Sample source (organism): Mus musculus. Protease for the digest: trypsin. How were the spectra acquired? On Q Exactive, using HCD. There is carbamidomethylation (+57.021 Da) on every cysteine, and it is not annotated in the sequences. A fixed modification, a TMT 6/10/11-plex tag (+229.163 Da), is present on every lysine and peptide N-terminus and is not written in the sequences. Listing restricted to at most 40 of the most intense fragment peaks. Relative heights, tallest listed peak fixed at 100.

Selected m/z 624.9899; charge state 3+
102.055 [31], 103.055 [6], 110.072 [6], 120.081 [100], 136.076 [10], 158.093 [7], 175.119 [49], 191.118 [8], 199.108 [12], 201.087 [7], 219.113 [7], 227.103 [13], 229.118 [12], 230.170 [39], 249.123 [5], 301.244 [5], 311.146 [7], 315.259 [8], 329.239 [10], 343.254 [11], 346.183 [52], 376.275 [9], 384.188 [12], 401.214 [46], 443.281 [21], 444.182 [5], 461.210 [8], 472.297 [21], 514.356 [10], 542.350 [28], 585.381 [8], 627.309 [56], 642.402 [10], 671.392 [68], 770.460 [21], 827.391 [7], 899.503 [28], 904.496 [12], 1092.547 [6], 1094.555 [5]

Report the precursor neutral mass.
Taking the proton mass 1.00728 off the m/z and then multiplying by 3 gives 1871.948 Da.

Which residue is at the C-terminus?
The residue is arginine (R).

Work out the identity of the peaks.
175.12 = y1 +R; 401.21 = y3 +PE; 627.31 = y5 +PE; 827.39 = y7 +AE; 329.24 = b1 +V; 443.28 = b2 +N; 542.35 = b3 +V; 671.39 = b4 +E; 770.46 = b5 +V; 899.50 = b6 +E; 158.09 = y1-17; 384.19 = y3-17; 301.24 = a1; 514.36 = a3; 191.12 = int. FA-28; 199.11 = int. EP-28; 201.09 = int. AE; 219.11 = int. FA; 227.10 = int. EP; 229.12 = int. VE; 102.06 = imm. E; 120.08 = imm. F; 230.17 = intact tag

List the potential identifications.
VNVEVEFAEPEPER, probability 0.99